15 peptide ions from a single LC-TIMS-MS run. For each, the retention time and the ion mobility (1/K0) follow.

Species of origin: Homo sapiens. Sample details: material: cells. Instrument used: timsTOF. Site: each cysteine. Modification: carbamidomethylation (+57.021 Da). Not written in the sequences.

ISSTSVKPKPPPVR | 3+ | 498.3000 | 12.7 min | 0.875
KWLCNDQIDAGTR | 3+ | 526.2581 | 27.8 min | 0.767
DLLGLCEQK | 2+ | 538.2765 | 45.1 min | 0.881
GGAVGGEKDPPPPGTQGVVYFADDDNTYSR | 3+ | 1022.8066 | 46.7 min | 1.040
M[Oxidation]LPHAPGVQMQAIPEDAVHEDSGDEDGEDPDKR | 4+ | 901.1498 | 41.7 min | 1.099
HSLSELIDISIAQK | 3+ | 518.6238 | 65.6 min | 0.840
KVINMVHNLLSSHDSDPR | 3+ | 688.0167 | 37.0 min | 0.959
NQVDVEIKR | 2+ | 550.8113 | 14.8 min | 0.894
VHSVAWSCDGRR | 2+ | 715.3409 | 11.0 min | 1.024
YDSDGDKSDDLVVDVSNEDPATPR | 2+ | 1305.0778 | 43.9 min | 1.284
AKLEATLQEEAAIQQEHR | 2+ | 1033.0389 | 32.0 min | 1.259
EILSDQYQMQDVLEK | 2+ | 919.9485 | 57.3 min | 1.140
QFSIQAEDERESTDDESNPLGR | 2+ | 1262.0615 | 39.3 min | 1.288
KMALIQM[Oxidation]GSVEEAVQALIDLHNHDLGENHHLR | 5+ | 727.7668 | 75.7 min | 0.954
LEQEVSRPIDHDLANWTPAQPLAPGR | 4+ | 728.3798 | 54.5 min | 0.942